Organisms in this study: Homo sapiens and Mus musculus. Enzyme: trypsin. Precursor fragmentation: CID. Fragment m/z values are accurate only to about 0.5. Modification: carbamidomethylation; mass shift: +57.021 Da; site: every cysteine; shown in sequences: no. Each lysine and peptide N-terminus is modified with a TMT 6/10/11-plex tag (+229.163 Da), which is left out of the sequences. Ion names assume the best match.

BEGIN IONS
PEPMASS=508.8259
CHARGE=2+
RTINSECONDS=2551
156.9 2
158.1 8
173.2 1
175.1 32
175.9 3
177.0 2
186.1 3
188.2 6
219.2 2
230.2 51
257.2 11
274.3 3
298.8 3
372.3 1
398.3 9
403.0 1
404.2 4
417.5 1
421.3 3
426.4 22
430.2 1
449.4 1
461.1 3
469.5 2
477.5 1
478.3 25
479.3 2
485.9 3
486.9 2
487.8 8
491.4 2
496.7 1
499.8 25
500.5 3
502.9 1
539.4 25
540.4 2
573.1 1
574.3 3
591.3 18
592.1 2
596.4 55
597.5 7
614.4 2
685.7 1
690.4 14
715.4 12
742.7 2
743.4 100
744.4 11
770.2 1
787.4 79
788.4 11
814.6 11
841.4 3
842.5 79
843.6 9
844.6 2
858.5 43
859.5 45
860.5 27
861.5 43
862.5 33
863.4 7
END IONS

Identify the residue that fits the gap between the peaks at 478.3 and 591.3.
The step is 113.0; leucine or isoleucine (L/I) has residue mass 113.1 and matches it.

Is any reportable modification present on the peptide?
No, none.

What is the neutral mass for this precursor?
Neutral mass = 2 × (m/z − 1.00728) = 1015.637 Da.

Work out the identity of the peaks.
158.1 (y1-17), 175.1 (y1), 257.2 (y2-17), 274.3 (y2), 398.3 (a2), 404.2 (y3-17), 421.3 (y3), 426.4 (b2), 461.1 (y4-17), 478.3 (y4), 479.3 (y4 isotope), 499.8 (p-18^2+), 539.4 (b3), 540.4 (b3 isotope), 574.3 (y5-17), 591.3 (y5), 592.1 (y5 isotope), 596.4 (b4), 597.5 (b4 isotope), 690.4 (y6), 715.4 (a5), 743.4 (b5), 744.4 (b5 isotope), 842.5 (b6), 843.6 (b6 isotope)

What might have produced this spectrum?
PVLGFVR (prob. 0.99)

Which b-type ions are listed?
b2, b3, b4, b5 and b6.